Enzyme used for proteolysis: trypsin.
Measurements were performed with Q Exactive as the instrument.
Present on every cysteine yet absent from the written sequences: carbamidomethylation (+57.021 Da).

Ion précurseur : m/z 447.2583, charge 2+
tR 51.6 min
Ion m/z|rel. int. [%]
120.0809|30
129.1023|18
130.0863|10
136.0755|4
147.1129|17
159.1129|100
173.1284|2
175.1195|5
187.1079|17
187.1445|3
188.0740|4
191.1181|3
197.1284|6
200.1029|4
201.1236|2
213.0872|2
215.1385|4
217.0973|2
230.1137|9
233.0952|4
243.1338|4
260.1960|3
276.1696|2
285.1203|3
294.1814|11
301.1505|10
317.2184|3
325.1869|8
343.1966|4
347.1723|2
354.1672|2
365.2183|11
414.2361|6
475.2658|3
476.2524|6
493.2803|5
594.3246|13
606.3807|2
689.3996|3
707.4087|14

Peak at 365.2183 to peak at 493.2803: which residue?
The residue matching the gap of 128.0620 is glutamine (Q), residue mass 128.0586.

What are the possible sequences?
SVLTQAFK
Reliability: confident

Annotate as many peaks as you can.
120.0809 is Imm-F, 129.1023 is y1-18, 130.0863 is y1-17, 147.1129 is y1, 159.1129 is a2, 187.1079 is b2, 187.1445 is internal LT-28, 197.1284 is internal LT-18, 200.1029 is internal QA, 215.1385 is internal LT, 230.1137 is internal TQ, 276.1696 is y2-18, 294.1814 is y2, 301.1505 is internal TQA, 325.1869 is internal LTQ-18, 343.1966 is internal LTQ, 347.1723 is internal QAF, 365.2183 is y3, 414.2361 is internal LTQA, 475.2658 is y4-18, 476.2524 is y4-17, 493.2803 is y4, 594.3246 is y5, 689.3996 is y6-18, 707.4087 is y6